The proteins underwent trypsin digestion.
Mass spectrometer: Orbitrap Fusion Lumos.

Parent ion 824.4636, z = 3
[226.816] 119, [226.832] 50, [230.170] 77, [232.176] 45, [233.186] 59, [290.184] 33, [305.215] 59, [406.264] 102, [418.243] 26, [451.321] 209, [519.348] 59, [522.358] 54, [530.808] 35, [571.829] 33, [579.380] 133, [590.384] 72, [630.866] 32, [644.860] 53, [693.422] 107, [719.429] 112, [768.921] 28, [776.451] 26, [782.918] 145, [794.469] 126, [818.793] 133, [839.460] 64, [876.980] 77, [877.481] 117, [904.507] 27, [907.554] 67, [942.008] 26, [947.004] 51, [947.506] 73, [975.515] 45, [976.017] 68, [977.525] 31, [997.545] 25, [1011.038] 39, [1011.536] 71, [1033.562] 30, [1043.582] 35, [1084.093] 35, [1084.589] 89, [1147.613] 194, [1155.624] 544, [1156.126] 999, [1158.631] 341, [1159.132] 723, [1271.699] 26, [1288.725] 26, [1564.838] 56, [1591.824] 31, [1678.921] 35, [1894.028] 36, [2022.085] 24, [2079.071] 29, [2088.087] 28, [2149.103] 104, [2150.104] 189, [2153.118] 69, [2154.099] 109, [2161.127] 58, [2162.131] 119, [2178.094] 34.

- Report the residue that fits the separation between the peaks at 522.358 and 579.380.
  With a residue mass of 57.021, glycine (G) matches the gap of 57.022.

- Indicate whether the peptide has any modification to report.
  Yes, it is modified: a TMTpro tag on the N-terminus and a TMTpro tag on K17.

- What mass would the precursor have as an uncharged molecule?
  Evaluating 3 × (m/z − 1.00728) gives 2470.369 Da.

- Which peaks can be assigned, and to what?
  305.215,cleaved tag
406.264,b1
451.321,y1
519.348,b2
522.358,y2
530.808,b7 2+
571.829,b8-NH3 2+
579.380,y3
590.384,b3
644.860,b9 2+
693.422,y4
719.429,b4
776.451,b5
782.918,b11 2+
794.469,y5
818.793,prec-NH3 3+
839.460,b12 2+
876.980,y13 2+
877.481,y13 2+ iso1
904.507,b6
907.554,y6
947.004,b14 2+
947.506,b14 2+ iso1
975.515,b15 2+
976.017,b15 2+ iso1
1011.038,b16 2+
1011.536,b16 2+ iso1
1033.562,y16 2+
1043.582,b7-NH3
1271.699,b9-NH3
1288.725,b9
1564.838,b11
1678.921,y12-NH3

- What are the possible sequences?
  [TMTpro]-TLAEGQRVEFEITNGAK[TMTpro] [high, 99%]

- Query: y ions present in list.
  y1, y2, y3, y4, y5, y6, y13 and y16.